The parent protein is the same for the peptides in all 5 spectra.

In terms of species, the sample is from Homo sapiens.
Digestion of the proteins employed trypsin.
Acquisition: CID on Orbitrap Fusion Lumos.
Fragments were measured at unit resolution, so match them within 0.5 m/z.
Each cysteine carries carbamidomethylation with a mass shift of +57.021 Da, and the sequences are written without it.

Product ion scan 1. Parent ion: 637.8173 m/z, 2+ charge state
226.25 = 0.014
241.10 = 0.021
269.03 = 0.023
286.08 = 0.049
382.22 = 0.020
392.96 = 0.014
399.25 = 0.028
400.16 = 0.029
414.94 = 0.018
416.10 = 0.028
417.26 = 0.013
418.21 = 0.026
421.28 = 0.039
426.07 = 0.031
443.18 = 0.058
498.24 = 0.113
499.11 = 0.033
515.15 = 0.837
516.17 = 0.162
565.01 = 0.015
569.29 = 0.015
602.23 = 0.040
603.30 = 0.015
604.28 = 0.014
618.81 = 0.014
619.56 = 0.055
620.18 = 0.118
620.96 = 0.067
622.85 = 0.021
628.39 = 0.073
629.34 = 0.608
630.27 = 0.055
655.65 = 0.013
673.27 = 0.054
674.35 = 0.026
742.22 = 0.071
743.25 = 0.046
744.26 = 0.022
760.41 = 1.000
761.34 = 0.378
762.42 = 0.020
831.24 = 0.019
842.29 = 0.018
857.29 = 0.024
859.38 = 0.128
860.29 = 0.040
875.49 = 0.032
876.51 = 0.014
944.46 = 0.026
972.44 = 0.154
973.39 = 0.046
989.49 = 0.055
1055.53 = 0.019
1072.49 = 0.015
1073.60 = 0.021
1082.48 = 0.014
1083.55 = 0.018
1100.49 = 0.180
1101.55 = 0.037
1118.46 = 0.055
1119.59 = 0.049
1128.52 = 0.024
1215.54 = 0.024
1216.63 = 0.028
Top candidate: RENDSASVIQR [90%]
Peak annotations:
226.25 = 0.014 ?
241.10 = 0.021 ?
269.03 = 0.023 b_2-NH3
286.08 = 0.049 ?
382.22 = 0.020 b_3-H2O
392.96 = 0.014 ?
399.25 = 0.028 y_3-NH3
400.16 = 0.029 b_3
414.94 = 0.018 ?
416.10 = 0.028 y_3
417.26 = 0.013 ?
418.21 = 0.026 ?
421.28 = 0.039 ?
426.07 = 0.031 ?
443.18 = 0.058 ?
498.24 = 0.113 b_4-NH3 or y_4-NH3
499.11 = 0.033 ?
515.15 = 0.837 b_4
516.17 = 0.162 b_4 iso1
565.01 = 0.015 ?
569.29 = 0.015 ?
602.23 = 0.040 ?
603.30 = 0.015 ?
604.28 = 0.014 ?
618.81 = 0.014 ?
619.56 = 0.055 ?
620.18 = 0.118 ?
620.96 = 0.067 ?
622.85 = 0.021 ?
628.39 = 0.073 ?
629.34 = 0.608 ?
630.27 = 0.055 ?
655.65 = 0.013 ?
673.27 = 0.054 ?
674.35 = 0.026 ?
742.22 = 0.071 b_7-H2O
743.25 = 0.046 ?
744.26 = 0.022 ?
760.41 = 1.000 y_7
761.34 = 0.378 y_7 iso1
762.42 = 0.020 ?
831.24 = 0.019 ?
842.29 = 0.018 ?
857.29 = 0.024 ?
859.38 = 0.128 b_8
860.29 = 0.040 b_8 iso1
875.49 = 0.032 y_8
876.51 = 0.014 y_8 iso1
944.46 = 0.026 a_9
972.44 = 0.154 b_9
973.39 = 0.046 b_9 iso1
989.49 = 0.055 y_9
1055.53 = 0.019 ?
1072.49 = 0.015 ?
1073.60 = 0.021 ?
1082.48 = 0.014 b_10-H2O
1083.55 = 0.018 ?
1100.49 = 0.180 b_10
1101.55 = 0.037 ?
1118.46 = 0.055 y_10
1119.59 = 0.049 y_10 iso1
1128.52 = 0.024 ?
1215.54 = 0.024 ?
1216.63 = 0.028 ?

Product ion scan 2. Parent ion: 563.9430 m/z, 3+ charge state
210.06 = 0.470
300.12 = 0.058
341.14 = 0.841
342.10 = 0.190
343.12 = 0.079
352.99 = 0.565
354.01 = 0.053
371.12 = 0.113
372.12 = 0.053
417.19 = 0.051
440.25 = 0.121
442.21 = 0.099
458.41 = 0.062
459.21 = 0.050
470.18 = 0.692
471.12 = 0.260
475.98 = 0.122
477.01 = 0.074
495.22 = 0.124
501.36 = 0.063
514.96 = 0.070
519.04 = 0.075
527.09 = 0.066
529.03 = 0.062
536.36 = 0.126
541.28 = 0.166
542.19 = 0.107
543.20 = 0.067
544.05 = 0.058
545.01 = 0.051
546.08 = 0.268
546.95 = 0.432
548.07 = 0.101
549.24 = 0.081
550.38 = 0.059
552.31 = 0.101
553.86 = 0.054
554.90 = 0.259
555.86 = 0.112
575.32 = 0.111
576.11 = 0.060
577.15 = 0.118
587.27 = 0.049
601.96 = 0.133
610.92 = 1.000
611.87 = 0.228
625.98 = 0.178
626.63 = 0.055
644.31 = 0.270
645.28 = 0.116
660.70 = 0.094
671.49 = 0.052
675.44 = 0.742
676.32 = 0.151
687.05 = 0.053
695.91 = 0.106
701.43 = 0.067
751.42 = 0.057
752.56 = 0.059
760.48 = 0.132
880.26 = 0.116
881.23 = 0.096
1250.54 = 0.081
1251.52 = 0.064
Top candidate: GLEAVACDTEGFVPPK [99%]
Peak annotations:
210.06 = 0.470 ?
300.12 = 0.058 b_3
341.14 = 0.841 y_3
342.10 = 0.190 ?
343.12 = 0.079 ?
352.99 = 0.565 ?
354.01 = 0.053 ?
371.12 = 0.113 b_4
372.12 = 0.053 ?
417.19 = 0.051 ?
440.25 = 0.121 y_4
442.21 = 0.099 a_5
458.41 = 0.062 ?
459.21 = 0.050 ?
470.18 = 0.692 b_5
471.12 = 0.260 b_5 iso1
475.98 = 0.122 ?
477.01 = 0.074 ?
495.22 = 0.124 y_9^2
501.36 = 0.063 ?
514.96 = 0.070 ?
519.04 = 0.075 ?
527.09 = 0.066 ?
529.03 = 0.062 ?
536.36 = 0.126 ?
541.28 = 0.166 b_6
542.19 = 0.107 ?
543.20 = 0.067 ?
544.05 = 0.058 ?
545.01 = 0.051 ?
546.08 = 0.268 ?
546.95 = 0.432 ?
548.07 = 0.101 ?
549.24 = 0.081 ?
550.38 = 0.059 ?
552.31 = 0.101 b_11^2
553.86 = 0.054 ?
554.90 = 0.259 ?
555.86 = 0.112 ?
575.32 = 0.111 y_10^2
576.11 = 0.060 ?
577.15 = 0.118 ?
587.27 = 0.049 y_5
601.96 = 0.133 y_11-H2O^2
610.92 = 1.000 y_11^2
611.87 = 0.228 ?
625.98 = 0.178 b_12^2
626.63 = 0.055 ?
644.31 = 0.270 y_6
645.28 = 0.116 y_6 iso1
660.70 = 0.094 y_12^2
671.49 = 0.052 ?
675.44 = 0.742 b_13^2
676.32 = 0.151 ?
687.05 = 0.053 ?
695.91 = 0.106 y_13^2
701.43 = 0.067 ?
751.42 = 0.057 y_14-H2O^2
752.56 = 0.059 ?
760.48 = 0.132 y_14^2
880.26 = 0.116 ?
881.23 = 0.096 ?
1250.54 = 0.081 b_12
1251.52 = 0.064 b_12 iso1

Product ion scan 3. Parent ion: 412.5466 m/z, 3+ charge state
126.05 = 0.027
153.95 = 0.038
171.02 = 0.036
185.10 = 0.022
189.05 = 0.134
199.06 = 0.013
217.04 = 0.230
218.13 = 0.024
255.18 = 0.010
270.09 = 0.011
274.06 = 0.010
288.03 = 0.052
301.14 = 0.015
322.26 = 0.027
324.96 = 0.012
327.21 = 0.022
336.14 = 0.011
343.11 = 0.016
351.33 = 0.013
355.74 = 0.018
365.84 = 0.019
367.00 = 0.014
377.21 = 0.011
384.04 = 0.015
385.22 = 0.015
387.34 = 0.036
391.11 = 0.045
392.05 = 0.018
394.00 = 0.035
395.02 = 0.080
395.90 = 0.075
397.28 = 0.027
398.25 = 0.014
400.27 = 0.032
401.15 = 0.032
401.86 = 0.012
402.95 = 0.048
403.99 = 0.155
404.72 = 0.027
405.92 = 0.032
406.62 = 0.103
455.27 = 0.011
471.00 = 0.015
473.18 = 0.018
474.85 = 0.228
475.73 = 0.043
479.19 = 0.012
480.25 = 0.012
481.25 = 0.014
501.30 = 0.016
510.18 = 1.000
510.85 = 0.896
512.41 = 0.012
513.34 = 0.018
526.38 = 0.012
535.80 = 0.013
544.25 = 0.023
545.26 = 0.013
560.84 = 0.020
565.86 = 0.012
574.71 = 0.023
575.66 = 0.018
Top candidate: SEAMSSVAAKVR [90%]
Peak annotations:
126.05 = 0.027 ?
153.95 = 0.038 ?
171.02 = 0.036 ?
185.10 = 0.022 ?
189.05 = 0.134 a_2
199.06 = 0.013 ?
217.04 = 0.230 b_2
218.13 = 0.024 ?
255.18 = 0.010 ?
270.09 = 0.011 ?
274.06 = 0.010 ?
288.03 = 0.052 ?
301.14 = 0.015 ?
322.26 = 0.027 y_6^2
324.96 = 0.012 ?
327.21 = 0.022 ?
336.14 = 0.011 ?
343.11 = 0.016 ?
351.33 = 0.013 ?
355.74 = 0.018 ?
365.84 = 0.019 ?
367.00 = 0.014 ?
377.21 = 0.011 ?
384.04 = 0.015 ?
385.22 = 0.015 ?
387.34 = 0.036 ?
391.11 = 0.045 ?
392.05 = 0.018 ?
394.00 = 0.035 ?
395.02 = 0.080 ?
395.90 = 0.075 ?
397.28 = 0.027 ?
398.25 = 0.014 ?
400.27 = 0.032 ?
401.15 = 0.032 b_4-H2O
401.86 = 0.012 ?
402.95 = 0.048 ?
403.99 = 0.155 ?
404.72 = 0.027 ?
405.92 = 0.032 ?
406.62 = 0.103 parent-H2O^3
455.27 = 0.011 ?
471.00 = 0.015 ?
473.18 = 0.018 ?
474.85 = 0.228 y_9^2
475.73 = 0.043 ?
479.19 = 0.012 ?
480.25 = 0.012 ?
481.25 = 0.014 ?
501.30 = 0.016 ?
510.18 = 1.000 y_10^2
510.85 = 0.896 ?
512.41 = 0.012 ?
513.34 = 0.018 ?
526.38 = 0.012 ?
535.80 = 0.013 ?
544.25 = 0.023 y_5
545.26 = 0.013 ?
560.84 = 0.020 ?
565.86 = 0.012 ?
574.71 = 0.023 ?
575.66 = 0.018 ?

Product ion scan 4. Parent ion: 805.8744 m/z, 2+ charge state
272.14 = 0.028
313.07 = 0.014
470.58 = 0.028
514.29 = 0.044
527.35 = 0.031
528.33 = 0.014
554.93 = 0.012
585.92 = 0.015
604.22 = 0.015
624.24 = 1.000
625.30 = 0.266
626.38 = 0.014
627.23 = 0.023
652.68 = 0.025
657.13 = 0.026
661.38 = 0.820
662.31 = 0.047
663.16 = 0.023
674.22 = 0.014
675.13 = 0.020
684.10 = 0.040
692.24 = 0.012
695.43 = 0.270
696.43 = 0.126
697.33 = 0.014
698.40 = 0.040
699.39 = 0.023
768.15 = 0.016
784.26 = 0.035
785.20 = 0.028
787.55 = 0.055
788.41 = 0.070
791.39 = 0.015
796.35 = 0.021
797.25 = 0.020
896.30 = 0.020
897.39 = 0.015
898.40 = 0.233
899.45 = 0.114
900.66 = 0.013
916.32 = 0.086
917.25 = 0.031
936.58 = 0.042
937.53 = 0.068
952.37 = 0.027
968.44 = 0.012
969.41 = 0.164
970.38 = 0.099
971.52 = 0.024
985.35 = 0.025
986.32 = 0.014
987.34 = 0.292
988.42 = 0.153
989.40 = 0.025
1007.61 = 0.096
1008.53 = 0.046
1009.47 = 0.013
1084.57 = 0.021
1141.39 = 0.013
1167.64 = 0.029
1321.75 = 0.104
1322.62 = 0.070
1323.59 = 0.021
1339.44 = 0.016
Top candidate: ECPGCAQLAPGPTPR [99%]
Peak annotations:
272.14 = 0.028 ?
313.07 = 0.014 ?
470.58 = 0.028 ?
514.29 = 0.044 ?
527.35 = 0.031 y_5
528.33 = 0.014 y_5 iso1
554.93 = 0.012 ?
585.92 = 0.015 ?
604.22 = 0.015 b_5
624.24 = 1.000 y_6
625.30 = 0.266 y_6 iso1
626.38 = 0.014 ?
627.23 = 0.023 ?
652.68 = 0.025 ?
657.13 = 0.026 b_6-H2O
661.38 = 0.820 y_13^2
662.31 = 0.047 ?
663.16 = 0.023 ?
674.22 = 0.014 ?
675.13 = 0.020 ?
684.10 = 0.040 ?
692.24 = 0.012 ?
695.43 = 0.270 y_7
696.43 = 0.126 y_7 iso1
697.33 = 0.014 ?
698.40 = 0.040 ?
699.39 = 0.023 ?
768.15 = 0.016 ?
784.26 = 0.035 ?
785.20 = 0.028 ?
787.55 = 0.055 ?
788.41 = 0.070 ?
791.39 = 0.015 ?
796.35 = 0.021 ?
797.25 = 0.020 ?
896.30 = 0.020 ?
897.39 = 0.015 ?
898.40 = 0.233 b_8-H2O
899.45 = 0.114 b_8-H2O iso1
900.66 = 0.013 ?
916.32 = 0.086 b_8
917.25 = 0.031 b_8 iso1
936.58 = 0.042 y_9
937.53 = 0.068 ?
952.37 = 0.027 ?
968.44 = 0.012 ?
969.41 = 0.164 b_9-H2O
970.38 = 0.099 ?
971.52 = 0.024 ?
985.35 = 0.025 ?
986.32 = 0.014 ?
987.34 = 0.292 b_9
988.42 = 0.153 b_9 iso1
989.40 = 0.025 ?
1007.61 = 0.096 y_10
1008.53 = 0.046 y_10 iso1
1009.47 = 0.013 ?
1084.57 = 0.021 b_10
1141.39 = 0.013 ?
1167.64 = 0.029 y_11
1321.75 = 0.104 y_13
1322.62 = 0.070 ?
1323.59 = 0.021 ?
1339.44 = 0.016 ?

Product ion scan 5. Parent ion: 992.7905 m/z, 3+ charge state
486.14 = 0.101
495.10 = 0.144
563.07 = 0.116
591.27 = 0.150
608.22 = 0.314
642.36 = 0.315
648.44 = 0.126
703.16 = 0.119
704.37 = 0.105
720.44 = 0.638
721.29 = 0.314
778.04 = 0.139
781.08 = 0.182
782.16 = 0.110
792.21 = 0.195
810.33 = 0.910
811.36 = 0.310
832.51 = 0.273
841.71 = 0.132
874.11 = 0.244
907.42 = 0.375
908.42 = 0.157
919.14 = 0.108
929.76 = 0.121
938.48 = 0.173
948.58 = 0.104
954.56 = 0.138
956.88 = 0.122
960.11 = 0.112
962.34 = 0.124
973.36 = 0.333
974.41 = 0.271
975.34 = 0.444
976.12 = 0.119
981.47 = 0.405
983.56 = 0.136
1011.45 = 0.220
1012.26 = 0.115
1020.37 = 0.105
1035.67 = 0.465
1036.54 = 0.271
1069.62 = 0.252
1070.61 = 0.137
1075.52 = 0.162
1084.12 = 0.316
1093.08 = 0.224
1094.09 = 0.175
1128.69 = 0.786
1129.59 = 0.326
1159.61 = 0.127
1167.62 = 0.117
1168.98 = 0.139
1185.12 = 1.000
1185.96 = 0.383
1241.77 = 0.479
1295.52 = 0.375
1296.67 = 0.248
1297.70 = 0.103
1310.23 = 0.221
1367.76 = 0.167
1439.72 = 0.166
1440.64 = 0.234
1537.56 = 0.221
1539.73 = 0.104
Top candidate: NGADHLLADAYSGHDGSPEMQPAPQNKR [99%]
Peak annotations:
486.14 = 0.101 ?
495.10 = 0.144 b_5
563.07 = 0.116 ?
591.27 = 0.150 ?
608.22 = 0.314 b_6
642.36 = 0.315 y_5
648.44 = 0.126 y_11^2
703.16 = 0.119 ?
704.37 = 0.105 ?
720.44 = 0.638 y_13^2
721.29 = 0.314 ?
778.04 = 0.139 y_14^2
781.08 = 0.182 ?
782.16 = 0.110 ?
792.21 = 0.195 ?
810.33 = 0.910 y_7
811.36 = 0.310 y_7 iso1
832.51 = 0.273 b_17-H2O^2
841.71 = 0.132 ?
874.11 = 0.244 ?
907.42 = 0.375 b_9
908.42 = 0.157 b_9 iso1
919.14 = 0.108 ?
929.76 = 0.121 ?
938.48 = 0.173 y_8
948.58 = 0.104 ?
954.56 = 0.138 b_19^2
956.88 = 0.122 ?
960.11 = 0.112 ?
962.34 = 0.124 ?
973.36 = 0.333 ?
974.41 = 0.271 ?
975.34 = 0.444 ?
976.12 = 0.119 ?
981.47 = 0.405 ?
983.56 = 0.136 ?
1011.45 = 0.220 ?
1012.26 = 0.115 ?
1020.37 = 0.105 b_20^2
1035.67 = 0.465 y_19^2
1036.54 = 0.271 ?
1069.62 = 0.252 y_9
1070.61 = 0.137 y_9 iso1
1075.52 = 0.162 ?
1084.12 = 0.316 b_21^2
1093.08 = 0.224 y_20^2
1094.09 = 0.175 ?
1128.69 = 0.786 y_21^2
1129.59 = 0.326 ?
1159.61 = 0.127 ?
1167.62 = 0.117 ?
1168.98 = 0.139 ?
1185.12 = 1.000 y_22^2
1185.96 = 0.383 ?
1241.77 = 0.479 y_23^2
1295.52 = 0.375 y_11
1296.67 = 0.248 y_11 iso1
1297.70 = 0.103 ?
1310.23 = 0.221 y_24^2
1367.76 = 0.167 y_25^2
1439.72 = 0.166 y_13
1440.64 = 0.234 ?
1537.56 = 0.221 b_15
1539.73 = 0.104 ?

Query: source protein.
NMDA receptor synaptonuclear signaling and neuronal migration factor (NSMF, Q6X4W1).

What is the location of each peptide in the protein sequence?
SEAMSSVAAKVR (13-24), NGADHLLADAYSGHDGSPEMQPAPQNKR (42-69), ECPGCAQLAPGPTPR (166-180), RENDSASVIQR (250-260), GLEAVACDTEGFVPPK (332-347).

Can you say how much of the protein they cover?
They cover 15% of the protein, 82 of its 530 residues.